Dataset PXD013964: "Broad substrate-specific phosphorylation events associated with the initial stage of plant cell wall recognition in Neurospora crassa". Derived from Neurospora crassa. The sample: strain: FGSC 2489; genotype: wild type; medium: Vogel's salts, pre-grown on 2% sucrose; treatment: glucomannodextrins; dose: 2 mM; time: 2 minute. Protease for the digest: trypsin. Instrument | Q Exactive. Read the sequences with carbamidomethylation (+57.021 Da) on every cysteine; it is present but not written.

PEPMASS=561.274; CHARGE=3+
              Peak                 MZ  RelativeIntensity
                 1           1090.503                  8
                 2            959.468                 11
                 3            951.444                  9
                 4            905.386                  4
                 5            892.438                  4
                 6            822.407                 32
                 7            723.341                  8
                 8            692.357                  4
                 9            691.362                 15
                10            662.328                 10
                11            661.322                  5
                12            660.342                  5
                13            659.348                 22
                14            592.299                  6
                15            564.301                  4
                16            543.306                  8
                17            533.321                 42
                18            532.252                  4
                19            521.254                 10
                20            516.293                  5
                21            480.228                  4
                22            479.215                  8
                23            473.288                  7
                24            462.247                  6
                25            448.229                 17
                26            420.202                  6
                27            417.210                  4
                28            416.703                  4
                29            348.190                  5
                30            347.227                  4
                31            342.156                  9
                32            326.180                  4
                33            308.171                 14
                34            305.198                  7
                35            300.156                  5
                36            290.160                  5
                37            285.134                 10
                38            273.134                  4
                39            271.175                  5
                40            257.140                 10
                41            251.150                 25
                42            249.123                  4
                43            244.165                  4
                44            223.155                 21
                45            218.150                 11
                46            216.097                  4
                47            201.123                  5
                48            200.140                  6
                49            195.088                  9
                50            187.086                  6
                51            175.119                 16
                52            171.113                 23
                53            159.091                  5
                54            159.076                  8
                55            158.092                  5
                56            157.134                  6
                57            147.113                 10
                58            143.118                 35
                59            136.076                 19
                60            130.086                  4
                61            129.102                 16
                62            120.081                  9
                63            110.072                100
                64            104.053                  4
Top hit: HFGHLMHYGEANIR
Probability: 99%
Alternative assignments: none in contention
Modified residues: none | Theoretical neutral mass: 1680.7943 Da | Share of listed intensity explained: 51% | Bonds covered: 9 of 13 | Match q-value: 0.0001 | Taxon: Neurospora crassa | Neutral mass: 1680.800 Da | Order not fixed by the main ion series: H1-F2, G9-E10, A11-I13
Marked peaks:
ion	m/z
y1	175.119
y4	473.288
y6	659.348
y7	822.407
y8	959.468
y9	1090.503
b2	285.134
b3	342.156
b4	479.215
b5	592.299
b6	723.341
y1-NH3	158.092
y2-NH3	271.175
a2	257.140
a5	564.301
int(GH)	195.088
int(HL-CO)	223.155
int(HL)	251.150
int(GHL)	308.171
imm M	104.053
imm H	110.072
imm F	120.081
imm Y	136.076